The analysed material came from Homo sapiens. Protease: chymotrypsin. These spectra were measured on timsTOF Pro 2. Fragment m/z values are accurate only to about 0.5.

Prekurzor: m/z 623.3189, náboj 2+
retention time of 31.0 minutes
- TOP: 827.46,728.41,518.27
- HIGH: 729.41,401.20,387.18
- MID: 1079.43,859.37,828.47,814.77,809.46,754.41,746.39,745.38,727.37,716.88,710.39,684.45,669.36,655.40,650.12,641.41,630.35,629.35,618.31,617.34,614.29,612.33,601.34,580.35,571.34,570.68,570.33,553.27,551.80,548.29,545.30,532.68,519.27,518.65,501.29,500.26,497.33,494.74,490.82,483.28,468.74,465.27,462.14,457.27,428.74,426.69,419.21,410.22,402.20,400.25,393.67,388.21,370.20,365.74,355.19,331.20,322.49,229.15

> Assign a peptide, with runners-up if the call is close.
TASAGIQVVGDDL
Conf.: confident, 99%

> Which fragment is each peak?
y2-H2O (229.15), b4 (331.20), b5-H2O (370.20), b5 (388.21), y4-H2O (401.20), y4 (419.21), b6-H2O (483.28), y5-H2O (500.26), y5 (518.27), a7 (601.34), b7-NH3 (612.33), p-H2O++ (614.29), y6 (617.34), y6 13C (618.31), b7 (629.35), b8-H2O (710.39), y7-H2O (727.37), b8 (728.41), b8 13C (729.41), y7 (745.38), y7 13C (746.39), b9-H2O (809.46), b9 (827.46), b9 13C (828.47)

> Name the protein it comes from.
Alpha-enolase (ENO1, P06733), residues 308 to 320.

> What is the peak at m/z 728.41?
m/z 728.41 is labelled b8, which refers to the first 8 residues (TASAGIQV), charge 1+.

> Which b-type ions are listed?
b4, b5, b7, b8 and b9.